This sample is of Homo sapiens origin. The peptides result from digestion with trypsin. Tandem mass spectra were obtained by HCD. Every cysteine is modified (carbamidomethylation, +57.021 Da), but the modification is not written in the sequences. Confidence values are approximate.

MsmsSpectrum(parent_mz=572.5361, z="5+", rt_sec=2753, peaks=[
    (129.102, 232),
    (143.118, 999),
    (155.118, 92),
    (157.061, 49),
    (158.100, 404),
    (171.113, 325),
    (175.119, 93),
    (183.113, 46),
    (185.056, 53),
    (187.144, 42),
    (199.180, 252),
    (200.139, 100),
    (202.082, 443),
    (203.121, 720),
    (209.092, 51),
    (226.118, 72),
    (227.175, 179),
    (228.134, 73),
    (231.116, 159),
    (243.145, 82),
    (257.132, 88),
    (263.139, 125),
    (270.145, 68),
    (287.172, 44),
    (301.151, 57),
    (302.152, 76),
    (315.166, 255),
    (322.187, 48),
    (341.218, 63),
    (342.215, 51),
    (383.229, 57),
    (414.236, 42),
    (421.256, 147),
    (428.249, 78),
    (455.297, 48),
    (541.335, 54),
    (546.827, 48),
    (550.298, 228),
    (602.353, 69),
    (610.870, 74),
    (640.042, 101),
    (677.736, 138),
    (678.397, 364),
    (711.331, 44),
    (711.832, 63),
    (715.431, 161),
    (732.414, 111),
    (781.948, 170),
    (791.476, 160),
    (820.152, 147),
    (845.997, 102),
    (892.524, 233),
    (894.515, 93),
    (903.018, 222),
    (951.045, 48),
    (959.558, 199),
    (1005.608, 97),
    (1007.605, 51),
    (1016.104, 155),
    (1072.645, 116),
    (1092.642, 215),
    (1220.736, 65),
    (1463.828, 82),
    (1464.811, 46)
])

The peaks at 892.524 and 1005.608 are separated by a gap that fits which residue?
The spacing of 113.084 matches leucine or isoleucine (L/I), whose residue mass is 113.084.

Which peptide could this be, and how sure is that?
{"AVMVSNILLINKVNEKSLTLKEVFR": "99%"}

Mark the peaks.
{"y1": 175.119, "y2": 322.187, "y3": 421.256, "y4": 550.298, "y5": 678.397, "y6": 791.476, "y7": 892.524, "y8": 1005.608, "y9": 1092.642, "y9 2+": 546.827, "y10": 1220.736, "y10 2+": 610.870, "y12": 1463.828, "y12 2+": 732.414, "y13 2+": 781.948, "y14 2+": 845.997, "y15 2+": 903.018, "y15 3+": 602.353, "y16 2+": 959.558, "y16 3+": 640.042, "y17 2+": 1016.104, "y17 3+": 677.736, "y18 2+": 1072.645, "y18 3+": 715.431, "y21 3+": 820.152, "b2": 171.113, "b3": 302.152, "y16-NH3 2+": 951.045, "a2": 143.118, "internal IL-CO": 199.180, "internal NI-CO": 200.139, "internal SN": 202.082, "internal VM-CO": 203.121, "internal IL": 227.175, "internal NI": 228.134, "internal VM": 231.116, "internal NK": 243.145, "internal VSN": 301.151, "internal SNI": 315.166, "internal NIL": 341.218, "internal NKV": 342.215, "internal VSNI": 414.236, "internal SNIL": 428.249, "internal INKV": 455.297}

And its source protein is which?
Guanine deaminase (GDA, Q9Y2T3), residues 346 to 370.